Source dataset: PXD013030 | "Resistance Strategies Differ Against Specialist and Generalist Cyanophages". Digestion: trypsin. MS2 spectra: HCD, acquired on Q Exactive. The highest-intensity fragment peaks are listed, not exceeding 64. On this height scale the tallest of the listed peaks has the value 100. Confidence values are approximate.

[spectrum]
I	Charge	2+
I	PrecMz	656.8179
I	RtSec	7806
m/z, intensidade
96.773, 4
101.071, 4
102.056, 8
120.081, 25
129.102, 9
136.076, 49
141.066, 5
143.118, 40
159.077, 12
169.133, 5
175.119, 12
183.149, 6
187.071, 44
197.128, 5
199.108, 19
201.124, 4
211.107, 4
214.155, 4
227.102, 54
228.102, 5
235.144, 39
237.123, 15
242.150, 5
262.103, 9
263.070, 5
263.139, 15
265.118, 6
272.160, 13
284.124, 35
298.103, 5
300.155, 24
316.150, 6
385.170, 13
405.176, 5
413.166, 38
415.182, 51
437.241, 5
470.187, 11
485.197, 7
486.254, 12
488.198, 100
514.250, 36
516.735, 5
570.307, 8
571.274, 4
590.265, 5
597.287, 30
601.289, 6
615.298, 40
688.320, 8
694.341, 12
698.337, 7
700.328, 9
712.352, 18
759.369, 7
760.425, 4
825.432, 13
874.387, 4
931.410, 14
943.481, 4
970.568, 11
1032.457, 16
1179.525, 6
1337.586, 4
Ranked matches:
#1 [Carbamidomethyl]-LEDVTPLPEGEG	70%
#2 another sequence or form	30%
Precursor neutral mass: 1311.621 Da
Peak annotations: 102.056 -> imm E, 143.118 -> a1, 187.071 -> y2-H2O, 199.108 -> internal TP, 201.124 -> internal VT, 227.102 -> internal PE, 262.103 -> y3, 272.160 -> a2, 284.124 -> internal PEG, 300.155 -> b2, 316.150 -> internal DVT, 413.166 -> internal PEGE, 415.182 -> b3, 437.241 -> internal PLPE, 470.187 -> y5-H2O, 486.254 -> a4, 488.198 -> y5, 514.250 -> b4, 597.287 -> b5-H2O, 615.298 -> b5, 694.341 -> b6-H2O, 698.337 -> y7, 712.352 -> b6, 825.432 -> b7